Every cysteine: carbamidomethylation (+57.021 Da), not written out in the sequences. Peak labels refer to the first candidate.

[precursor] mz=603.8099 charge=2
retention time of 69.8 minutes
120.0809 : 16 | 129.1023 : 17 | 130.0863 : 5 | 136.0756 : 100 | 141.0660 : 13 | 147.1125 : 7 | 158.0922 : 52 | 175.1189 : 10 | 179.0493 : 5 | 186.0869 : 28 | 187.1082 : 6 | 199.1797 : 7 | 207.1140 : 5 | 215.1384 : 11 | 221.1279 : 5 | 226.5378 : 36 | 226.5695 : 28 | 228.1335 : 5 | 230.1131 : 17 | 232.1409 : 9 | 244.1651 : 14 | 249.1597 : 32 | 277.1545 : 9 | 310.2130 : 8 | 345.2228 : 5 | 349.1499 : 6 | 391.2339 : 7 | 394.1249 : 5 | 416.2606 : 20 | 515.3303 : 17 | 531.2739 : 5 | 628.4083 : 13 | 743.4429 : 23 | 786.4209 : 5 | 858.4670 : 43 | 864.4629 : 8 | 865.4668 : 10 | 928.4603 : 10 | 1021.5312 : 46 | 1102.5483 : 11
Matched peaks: 175.1189 y1; 232.1409 y2; 345.2228 y3; 416.2606 y4; 515.3303 y5; 628.4083 y6; 743.4429 y7; 858.4670 y8; 1021.5312 y9; 186.0869 b2; 349.1499 b3; 158.0922 a2; 394.1249 int YDD; 136.0756 imm. Y
Best hit: NAYDDLVAIGR
Probability correct: 99%
Also possible: -
Molecular formula: C52H83N15O18; Termini: one end was not made by the enzyme; Residues whose order the peaks leave open: N1-A2

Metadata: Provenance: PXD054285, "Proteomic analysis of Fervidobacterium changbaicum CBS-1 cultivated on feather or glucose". Taxonomy: Fervidobacterium changbaicum. Conditions of this sample: strain: CBS-1; genome: CP026721. Protein cleavage by trypsin. What were the spectra measured on? Orbitrap Exploris 480.